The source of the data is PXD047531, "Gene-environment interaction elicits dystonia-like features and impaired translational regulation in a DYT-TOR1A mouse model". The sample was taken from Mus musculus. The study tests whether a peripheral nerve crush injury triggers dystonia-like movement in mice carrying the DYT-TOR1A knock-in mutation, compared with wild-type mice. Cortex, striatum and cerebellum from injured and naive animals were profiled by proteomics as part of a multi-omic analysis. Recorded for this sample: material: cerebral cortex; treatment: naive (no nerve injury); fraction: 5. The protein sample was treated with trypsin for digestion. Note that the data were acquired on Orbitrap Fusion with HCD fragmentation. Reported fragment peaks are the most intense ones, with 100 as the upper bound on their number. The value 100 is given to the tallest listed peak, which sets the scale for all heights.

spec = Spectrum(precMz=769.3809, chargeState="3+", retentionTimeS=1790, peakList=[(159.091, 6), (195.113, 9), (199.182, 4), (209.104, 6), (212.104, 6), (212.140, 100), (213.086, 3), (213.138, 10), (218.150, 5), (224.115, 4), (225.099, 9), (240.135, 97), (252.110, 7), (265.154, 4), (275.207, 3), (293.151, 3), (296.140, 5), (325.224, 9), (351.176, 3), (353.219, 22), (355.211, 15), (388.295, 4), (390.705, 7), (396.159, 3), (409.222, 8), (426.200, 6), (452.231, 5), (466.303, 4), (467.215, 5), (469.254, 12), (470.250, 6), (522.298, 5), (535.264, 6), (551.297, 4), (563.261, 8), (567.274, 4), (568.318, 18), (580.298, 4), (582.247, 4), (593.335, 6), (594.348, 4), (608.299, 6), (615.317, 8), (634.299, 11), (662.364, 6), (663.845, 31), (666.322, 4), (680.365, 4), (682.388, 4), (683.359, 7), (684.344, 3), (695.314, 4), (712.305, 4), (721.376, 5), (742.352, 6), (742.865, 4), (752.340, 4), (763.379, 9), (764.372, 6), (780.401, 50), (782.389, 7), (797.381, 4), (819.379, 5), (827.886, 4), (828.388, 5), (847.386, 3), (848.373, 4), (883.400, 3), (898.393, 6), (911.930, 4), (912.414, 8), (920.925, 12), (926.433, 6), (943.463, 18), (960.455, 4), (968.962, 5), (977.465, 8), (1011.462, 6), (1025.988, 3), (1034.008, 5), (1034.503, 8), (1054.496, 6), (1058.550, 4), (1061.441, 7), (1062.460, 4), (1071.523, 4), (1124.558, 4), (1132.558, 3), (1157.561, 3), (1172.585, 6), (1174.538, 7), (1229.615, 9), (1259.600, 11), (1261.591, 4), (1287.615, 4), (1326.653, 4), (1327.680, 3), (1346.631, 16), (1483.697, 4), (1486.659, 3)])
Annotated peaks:
- 218.150: y2
- 355.211: y3
- 469.254: y4
- 568.318: y5
- 780.401: y7
- 390.705: y7++
- 943.463: y8
- 1071.523: y9
- 1172.585: y10
- 1259.600: y11
- 1346.631: y12
- 1483.697: y13
- 742.352: y13++
- 827.886: y15++
- 920.925: y16++
- 977.465: y17++
- 1034.008: y18++
- 240.135: b2
- 353.219: b3
- 466.303: b4
- 452.231: y4-NH3
- 551.297: y5-NH3
- 666.322: y6-NH3
- 926.433: y8-NH3
- 1054.496: y9-NH3
- 819.379: y15-NH3++
- 911.930: y16-H2O++
- 912.414: y16-NH3++
- 968.962: y17-NH3++
- 212.140: a2
- 325.224: a3
- 763.379: precursor-H2O+++
- 209.104: HA internal
- 213.086: PD internal
- 224.115: NH-CO internal
- 225.099: HS internal
- 252.110: NH internal
- 351.176: VNH internal
- 426.200: PDVN internal
- 563.261: PDVNH internal
- 634.299: PDVNHA internal
- 159.091: W immonium
- 828.388: y15++ isotope
- 1034.503: y18++ isotope
Call: (+26.02)-NVIIWGNHSSTQYPDVNHAK - strong, 90%
Theoretical neutral mass: 2305.1240 Da | Mass error: -1.3 ppm | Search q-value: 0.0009 | Protein: Malate dehydrogenase, cytoplasmic (Mdh1, P14152) | Organism: Mus musculus | Measured neutral mass: 2305.121 Da